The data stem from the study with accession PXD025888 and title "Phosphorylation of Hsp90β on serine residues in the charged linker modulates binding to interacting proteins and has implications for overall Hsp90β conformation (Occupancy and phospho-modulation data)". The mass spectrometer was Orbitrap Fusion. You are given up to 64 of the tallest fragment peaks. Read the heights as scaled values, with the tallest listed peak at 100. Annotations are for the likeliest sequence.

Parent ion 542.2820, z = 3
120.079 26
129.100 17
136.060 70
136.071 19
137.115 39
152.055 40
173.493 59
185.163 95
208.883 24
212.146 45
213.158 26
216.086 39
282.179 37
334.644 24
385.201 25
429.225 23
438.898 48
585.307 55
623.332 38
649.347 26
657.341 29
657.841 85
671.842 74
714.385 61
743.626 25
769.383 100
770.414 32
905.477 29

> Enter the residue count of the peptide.
15 residues in total.

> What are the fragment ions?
[(212.146, "y2"), (585.307, "y5"), (769.383, "y7"), (385.201, "y7 2+"), (905.477, "y8"), (623.332, "y12 2+"), (213.158, "b2"), (137.115, "y1-H2O"), (657.841, "y13-H3PO4 2+"), (714.385, "y14-H3PO4 2+"), (282.179, "b3-H3PO4"), (185.163, "a2"), (120.079, "immonium F")]

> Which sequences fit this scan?
- VLS[Phospho]PTAAK[Label:13C(6)15N(2)]PSPFEGK[Label:13C(6)15N(2)] - 99%

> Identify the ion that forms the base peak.
Identity of m/z 769.383: y7 - the last 7 residues (PSPFEGK), charge 1+.

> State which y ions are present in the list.
y2, y5, y7, y8 and y12.

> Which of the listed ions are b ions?
b2.

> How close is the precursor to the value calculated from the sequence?
The calculated m/z is 542.2821, so the error is -0.2 ppm.